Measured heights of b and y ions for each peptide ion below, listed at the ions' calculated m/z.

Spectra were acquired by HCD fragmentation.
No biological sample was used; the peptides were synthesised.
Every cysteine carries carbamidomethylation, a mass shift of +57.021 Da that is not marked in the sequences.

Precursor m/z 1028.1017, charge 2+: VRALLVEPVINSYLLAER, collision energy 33
175.119 = 899 y1,
256.177 = 210 b2,
304.162 = 110 y2,
375.199 = 60 y3,
440.298 = 50 b4,
545.853 = 30 b10^2+,
553.382 = 60 b5,
646.390 = 230 b12^2+,
652.450 = 210 b6,
781.493 = 869 b7,
784.464 = 30 b14^2+,
965.505 = 110 y8,
977.614 = 180 b9,
1090.698 = 100 b10,
1204.741 = 60 b11,
1274.710 = 999 y11,
1403.753 = 260 y12,
1454.837 = 60 b13,
1502.821 = 220 y13,
1567.921 = 50 b14,
1615.905 = 60 y14,
1800.027 = 60 y16

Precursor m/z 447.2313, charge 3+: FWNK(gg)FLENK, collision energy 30
147.113 = 240 y1,
252.145 = 40 y4^2+,
261.156 = 789 y2,
334.155 = 559 b2,
345.672 = 50 b4^2+,
390.198 = 529 y3,
446.748 = 150 y6^2+,
448.198 = 170 b3,
503.282 = 999 y4,
503.769 = 40 y7^2+,
650.351 = 669 y5,
690.336 = 110 b4,
837.404 = 70 b5,
892.489 = 110 y6,
1006.532 = 30 y7

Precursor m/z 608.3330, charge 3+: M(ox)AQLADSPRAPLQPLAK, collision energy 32
147.113 = 230 y1,
218.150 = 400 y2,
219.080 = 370 b2,
331.234 = 50 y3,
347.138 = 569 b3,
383.745 = 10 y7^2+,
428.287 = 739 y4,
460.222 = 80 b4,
529.258 = 10 b10^2+,
531.260 = 20 b5,
545.840 = 120 y10^2+,
556.345 = 20 y5,
589.356 = 729 y11^2+,
634.327 = 20 b12^2+,
646.870 = 410 y12^2+,
682.388 = 969 y13^2+,
738.930 = 999 y14^2+,
766.482 = 60 y7,
802.960 = 719 y15^2+,
838.478 = 300 y16^2+,
1090.673 = 20 y10

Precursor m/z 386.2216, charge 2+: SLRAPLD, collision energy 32
134.045 = 320 y1,
201.123 = 40 b2,
214.634 = 140 b4^2+,
247.129 = 20 y2,
263.161 = 500 b5^2+,
344.182 = 30 y3,
357.224 = 280 b3,
428.262 = 999 b4,
525.314 = 60 b5,
571.320 = 190 y5,
638.398 = 230 b6,
684.404 = 30 y6

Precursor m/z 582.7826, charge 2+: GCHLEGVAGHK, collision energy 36
147.113 = 160 y1,
284.172 = 390 y2,
341.193 = 310 y3,
355.118 = 999 b3,
412.230 = 240 y4,
468.202 = 150 b4,
474.257 = 480 y9^2+,
568.320 = 420 y6,
597.245 = 170 b5,
654.266 = 190 b6,
697.363 = 509 y7,
753.335 = 130 b7,
810.447 = 549 y8,
824.372 = 170 b8,
881.393 = 160 b9,
947.506 = 140 y9

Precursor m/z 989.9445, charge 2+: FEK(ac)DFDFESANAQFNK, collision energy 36
147.113 = 250 y1,
261.156 = 759 y2,
277.118 = 799 b2,
408.224 = 999 y3,
447.224 = 979 b3,
536.283 = 509 y4,
562.251 = 400 b4,
607.320 = 659 y5,
709.319 = 30 b5,
721.363 = 480 y6,
792.400 = 340 y7,
824.346 = 140 b6,
879.432 = 659 y8,
971.415 = 30 b7,
1008.474 = 360 y9,
1155.543 = 320 y10,
1270.570 = 170 y11,
1417.638 = 110 y12,
1532.665 = 80 y13

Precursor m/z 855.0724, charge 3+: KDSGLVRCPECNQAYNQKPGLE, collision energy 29
148.060 = 109 y1,
244.129 = 152 b2,
261.145 = 130 y2,
318.166 = 43 y3,
415.219 = 999 y4,
458.737 = 22 b8^2+,
501.267 = 43 b5,
543.314 = 174 y5,
571.785 = 65 b10^2+,
600.335 = 43 b6,
651.800 = 65 b11^2+,
671.372 = 43 y6,
708.822 = 109 b12^2+,
711.328 = 43 y12^2+,
756.436 = 43 b7,
772.851 = 109 b13^2+,
785.415 = 130 y7,
808.369 = 152 b14^2+,
824.375 = 22 y14^2+,
889.901 = 65 b15^2+,
916.467 = 43 b8,
946.923 = 65 b16^2+,
948.479 = 130 y8,
1010.952 = 87 b17^2+,
1019.516 = 109 y9,
1031.975 = 43 y17^2+,
1074.999 = 87 b18^2+,
1142.562 = 22 b10,
1160.544 = 43 y20^2+,
1218.057 = 43 y21^2+

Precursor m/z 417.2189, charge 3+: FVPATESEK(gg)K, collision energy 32
147.113 = 230 y1,
247.144 = 589 b2,
303.166 = 20 y4^2+,
344.197 = 20 b3,
389.251 = 999 y2,
415.234 = 20 b4,
418.211 = 40 y6^2+,
453.730 = 20 y7^2+,
502.256 = 569 y8^2+,
518.293 = 180 y3,
605.325 = 769 y4,
734.368 = 320 y5,
835.416 = 989 y6,
906.453 = 729 y7

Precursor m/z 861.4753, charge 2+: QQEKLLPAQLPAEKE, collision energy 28
257.124 = 86 b2,
276.155 = 224 y2,
386.167 = 69 b3,
405.198 = 69 y3,
476.235 = 34 y4,
514.262 = 34 b4,
518.793 = 17 b9^2+,
573.288 = 810 y5,
575.335 = 17 b10^2+,
627.346 = 121 b5,
668.895 = 34 y12^2+,
686.372 = 155 y6,
733.417 = 52 y13^2+,
740.430 = 327 b6,
787.949 = 52 b14^2+,
797.446 = 34 y14^2+,
814.430 = 34 y7,
885.468 = 52 y8,
908.520 = 17 b8,
982.520 = 999 y9,
1036.579 = 69 b9,
1095.604 = 258 y10,
1149.663 = 172 b10,
1208.688 = 155 y11,
1336.783 = 69 y12,
1446.795 = 34 b13,
1465.826 = 69 y13

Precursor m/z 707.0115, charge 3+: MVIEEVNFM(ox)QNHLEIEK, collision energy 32
147.113 = 260 y1,
231.116 = 999 b2,
276.155 = 260 y2,
344.200 = 110 b3,
389.239 = 210 y3,
473.243 = 40 b4,
518.282 = 190 y4,
579.285 = 80 y9^2+,
631.366 = 120 y5,
652.819 = 150 y10^2+,
709.840 = 250 y11^2+,
759.375 = 160 y12^2+,
768.425 = 120 y6,
815.397 = 100 b7,
823.896 = 130 y13^2+,
882.468 = 120 y7,
888.417 = 190 y14^2+,
944.959 = 120 y15^2+,
994.493 = 40 y16^2+,
1010.527 = 100 y8,
1157.562 = 110 y9,
1304.630 = 70 y10,
1418.673 = 100 y11,
1517.742 = 20 y12